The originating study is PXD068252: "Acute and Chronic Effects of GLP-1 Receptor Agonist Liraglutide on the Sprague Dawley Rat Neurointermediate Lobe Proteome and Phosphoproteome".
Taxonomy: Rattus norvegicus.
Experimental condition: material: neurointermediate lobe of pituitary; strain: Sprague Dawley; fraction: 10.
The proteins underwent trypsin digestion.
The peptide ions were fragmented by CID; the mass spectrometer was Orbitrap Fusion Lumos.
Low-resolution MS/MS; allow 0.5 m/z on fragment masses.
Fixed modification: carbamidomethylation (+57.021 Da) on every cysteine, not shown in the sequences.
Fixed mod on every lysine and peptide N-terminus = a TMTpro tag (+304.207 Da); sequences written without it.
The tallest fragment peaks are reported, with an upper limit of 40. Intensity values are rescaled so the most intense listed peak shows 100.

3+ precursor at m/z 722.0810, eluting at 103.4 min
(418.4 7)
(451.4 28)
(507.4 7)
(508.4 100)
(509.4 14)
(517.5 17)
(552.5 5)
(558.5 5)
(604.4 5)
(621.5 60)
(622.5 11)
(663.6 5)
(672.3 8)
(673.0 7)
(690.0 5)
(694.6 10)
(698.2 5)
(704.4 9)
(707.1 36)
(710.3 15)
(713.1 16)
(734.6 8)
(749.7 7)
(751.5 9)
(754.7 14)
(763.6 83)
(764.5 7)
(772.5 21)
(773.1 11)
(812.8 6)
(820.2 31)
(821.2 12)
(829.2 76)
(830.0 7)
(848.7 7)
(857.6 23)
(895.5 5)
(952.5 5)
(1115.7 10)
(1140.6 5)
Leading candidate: IVSFGSGYGGNSLLGK - 0.99
Mods: only the fixed ones
Molecular formula: C86[13C]14H160N20[15N]4O28
Mass error: +1.2 ppm
Intensity explained: 75%
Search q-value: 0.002
Termini: one end was not made by the enzyme
Peak assignments:
m/z 418.4: b1
m/z 451.4: y1
m/z 508.4: y2
m/z 509.4: y2 iso1
m/z 517.5: b2
m/z 558.5: b8++
m/z 621.5: y3
m/z 622.5: y3 iso1
m/z 663.6: b11-H2O++
m/z 707.1: b12-H2O++ or y12++
m/z 734.6: y4
m/z 751.5: b4
m/z 763.6: b13-H2O++
m/z 820.2: b14-H2O++
m/z 829.2: b14++
m/z 848.7: b15-H2O++
m/z 857.6: b15++
m/z 895.5: b6
m/z 952.5: b7
m/z 1115.7: b8